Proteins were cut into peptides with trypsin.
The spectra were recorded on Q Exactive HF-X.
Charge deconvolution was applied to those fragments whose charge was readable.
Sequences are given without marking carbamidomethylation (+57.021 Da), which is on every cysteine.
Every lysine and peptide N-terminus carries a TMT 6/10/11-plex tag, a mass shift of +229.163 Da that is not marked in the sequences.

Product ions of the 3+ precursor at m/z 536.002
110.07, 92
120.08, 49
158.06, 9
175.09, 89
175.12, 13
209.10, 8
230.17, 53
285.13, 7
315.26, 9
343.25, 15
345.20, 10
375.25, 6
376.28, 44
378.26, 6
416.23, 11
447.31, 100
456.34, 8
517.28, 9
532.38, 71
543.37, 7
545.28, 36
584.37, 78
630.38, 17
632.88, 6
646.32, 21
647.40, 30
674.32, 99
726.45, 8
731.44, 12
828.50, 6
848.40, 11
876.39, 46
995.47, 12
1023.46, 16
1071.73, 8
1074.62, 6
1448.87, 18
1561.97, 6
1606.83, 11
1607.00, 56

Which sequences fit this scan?
IISTTTLN[Deamidated]KR 99%

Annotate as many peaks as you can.
175.12 y1
230.17 cleaved tag
315.26 a1
343.25 b1
456.34 b2
532.38 y2
543.37 b3
630.38 y3-NH3
647.40 y3
828.50 b6-H2O
1074.62 b8

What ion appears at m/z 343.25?
At m/z 343.25 the ion is b1, which denotes the first residue (I), charge 1+.

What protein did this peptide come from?
Keratin, type II cytoskeletal 4 (KRT4, P19013), residues 510 to 519.

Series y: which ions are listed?
y1, y2 and y3.

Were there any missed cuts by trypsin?
Cleavage was missed after K9, for a total of 1.